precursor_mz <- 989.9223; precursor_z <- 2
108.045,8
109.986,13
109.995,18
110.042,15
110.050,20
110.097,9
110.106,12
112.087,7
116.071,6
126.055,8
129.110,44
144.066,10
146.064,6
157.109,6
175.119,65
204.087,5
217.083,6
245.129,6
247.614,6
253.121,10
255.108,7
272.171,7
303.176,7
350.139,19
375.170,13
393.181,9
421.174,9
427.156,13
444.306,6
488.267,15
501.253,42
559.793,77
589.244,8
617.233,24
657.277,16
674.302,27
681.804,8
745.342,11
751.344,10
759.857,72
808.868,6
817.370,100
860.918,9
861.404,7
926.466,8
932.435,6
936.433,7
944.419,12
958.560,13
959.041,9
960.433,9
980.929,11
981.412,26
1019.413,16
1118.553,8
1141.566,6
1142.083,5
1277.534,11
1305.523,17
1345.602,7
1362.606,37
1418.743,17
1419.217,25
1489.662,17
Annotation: 817.37 y_14²⁺, 759.86 y_13²⁺, 175.12 y_1, 1362.61 y_12, 674.30 y_6, 981.41 prec-NH3²⁺, 617.23 b_5, 1305.52 b_11, 657.28 y_6-NH3, 1019.41 y_9, 1277.53 a_11, 745.34 y_7, 751.34 y_13-NH3²⁺, 960.43 b_8, 589.24 a_5, 681.80 y_12²⁺, 303.18 y_2, 112.09 imm. R-NH3, 157.11 y_1-H2O, 146.06 a_1, 245.13 int(PF), 932.44 a_8
Leading candidate: (+42.01)-MGDDRPFVC(+57.02)NAPGC(+57.02)GQR, 0.99
Modified residues: acetylation on the N-terminus, carbamidomethylation on C9 and carbamidomethylation on C14
Precursor mass error: +2.9 ppm
Intensity explained: 46%
Bonds covered: 8 of 16
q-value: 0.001
Source protein: Cyclic AMP-dependent transcription factor ATF-7 (ATF7, P17544)
Residues: 1-17
Precursor neutral mass: 1977.830 Da
Order not shown by the fragments: M1-D3, P6-V8, C9-N10, P12-G15

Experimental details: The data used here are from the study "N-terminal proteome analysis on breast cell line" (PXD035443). The sample is from Homo sapiens. Recorded for this sample: material: cells; extract: N-terminal peptide enrichment; fraction: high-pH reversed-phase fraction 04. The protease used was trypsin. Acquisition details: instrument Q Exactive, fragmentation HCD.